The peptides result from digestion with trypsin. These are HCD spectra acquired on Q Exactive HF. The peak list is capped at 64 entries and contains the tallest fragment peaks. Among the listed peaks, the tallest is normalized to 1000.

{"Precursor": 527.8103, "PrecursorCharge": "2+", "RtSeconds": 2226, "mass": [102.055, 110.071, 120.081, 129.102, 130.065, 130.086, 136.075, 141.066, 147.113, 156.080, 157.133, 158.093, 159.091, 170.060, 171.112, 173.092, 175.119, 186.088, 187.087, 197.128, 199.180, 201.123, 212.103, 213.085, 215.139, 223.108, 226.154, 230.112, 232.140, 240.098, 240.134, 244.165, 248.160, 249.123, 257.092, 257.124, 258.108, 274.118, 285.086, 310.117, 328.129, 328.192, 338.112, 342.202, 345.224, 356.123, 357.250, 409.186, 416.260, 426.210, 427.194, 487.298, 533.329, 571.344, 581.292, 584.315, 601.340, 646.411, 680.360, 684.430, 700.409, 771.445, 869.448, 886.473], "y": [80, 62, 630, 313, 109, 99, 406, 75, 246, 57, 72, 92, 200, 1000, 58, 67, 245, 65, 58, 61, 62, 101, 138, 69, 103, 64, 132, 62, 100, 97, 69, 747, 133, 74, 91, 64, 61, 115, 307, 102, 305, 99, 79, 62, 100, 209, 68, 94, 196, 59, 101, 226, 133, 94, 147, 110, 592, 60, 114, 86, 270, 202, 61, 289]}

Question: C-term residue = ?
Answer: Lysine (K).

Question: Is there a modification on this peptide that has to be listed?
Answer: Modifications to report: none.

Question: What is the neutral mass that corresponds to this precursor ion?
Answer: Applying (m/z − 1.00728) × 2 yields 1053.606 Da.

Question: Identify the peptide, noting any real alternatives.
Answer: QEILDVLPK
Certainty: confident

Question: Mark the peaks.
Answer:
- 244.165: y(2)+
- 129.102: y(1)-H2O+
- 147.113: y(1)+
- 581.292: b(5)-H2O+
- 226.154: y(2)-H2O+
- 680.360: b(6)-H2O+
- 130.086: y(1)-NH3+
- 240.098: b(2)-H2O+
- 571.344: y(5)+
- 684.430: y(6)+
- 102.055: imm(E)
- 357.250: y(3)+
- 230.112: a(2)+
- 258.108: b(2)+

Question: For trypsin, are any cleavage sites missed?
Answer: No missed sites.

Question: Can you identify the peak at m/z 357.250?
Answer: m/z 357.250 is identified as y(3)+, representing the last 3 residues (LPK), charge 1+.